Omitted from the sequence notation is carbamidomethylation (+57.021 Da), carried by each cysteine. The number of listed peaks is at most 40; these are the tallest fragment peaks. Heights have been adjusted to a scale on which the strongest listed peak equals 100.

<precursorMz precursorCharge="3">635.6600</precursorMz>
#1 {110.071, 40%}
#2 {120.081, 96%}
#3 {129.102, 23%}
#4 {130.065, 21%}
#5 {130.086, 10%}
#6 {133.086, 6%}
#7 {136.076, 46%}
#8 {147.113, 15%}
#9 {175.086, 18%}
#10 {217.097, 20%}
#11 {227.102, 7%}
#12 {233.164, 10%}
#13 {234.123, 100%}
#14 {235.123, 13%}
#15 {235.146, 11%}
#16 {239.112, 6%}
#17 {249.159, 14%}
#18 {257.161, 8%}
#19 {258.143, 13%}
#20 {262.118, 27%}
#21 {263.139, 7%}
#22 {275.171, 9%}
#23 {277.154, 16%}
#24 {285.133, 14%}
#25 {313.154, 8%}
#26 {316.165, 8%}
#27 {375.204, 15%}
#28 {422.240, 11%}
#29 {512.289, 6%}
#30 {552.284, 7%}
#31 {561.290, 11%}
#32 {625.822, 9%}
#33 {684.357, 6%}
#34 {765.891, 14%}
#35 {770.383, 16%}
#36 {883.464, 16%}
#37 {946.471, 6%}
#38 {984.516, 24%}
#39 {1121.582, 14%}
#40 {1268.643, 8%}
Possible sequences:
  NFIYVFHTLGQYFQK	high
Mods: none | Molecular formula: C94H129N21O22 | Protein: Transmembrane glycoprotein NMB (GPNMB, Q14956) | Taxon: Homo sapiens | Neutral mass: 1903.958 Da | Residues the ladder does not order: N1-F2, G10-Y12
Labelled peaks:
234.12: a2+
120.08: immonium F
136.08: immonium Y
110.07: immonium H
262.12: b2+
984.52: y8+
129.10: y1-H2O+
277.15: IY internal
883.46: y7+
770.38: y6+
375.20: b3+
147.11: y1+
285.13: FH internal
249.16: IY-CO internal
765.89: y12++
1121.58: y9+
258.14: y2-NH3+
561.29: y9++
422.24: y3+
130.09: y1-NH3+
625.82: y10-H2O++
275.17: y2+
257.16: y2-H2O+
1268.64: y10+
552.28: y9-H2O++
263.14: YV internal
684.36: y11++
239.11: HT internal

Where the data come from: Source species: Homo sapiens. Experimental condition: material: urine; clinical group: healthy; extract: protein fraction (ultrafiltration retentate, digested); fraction: fraction 7-9; method: LC-MS/MS, Q Exactive. Fragmentation used: HCD.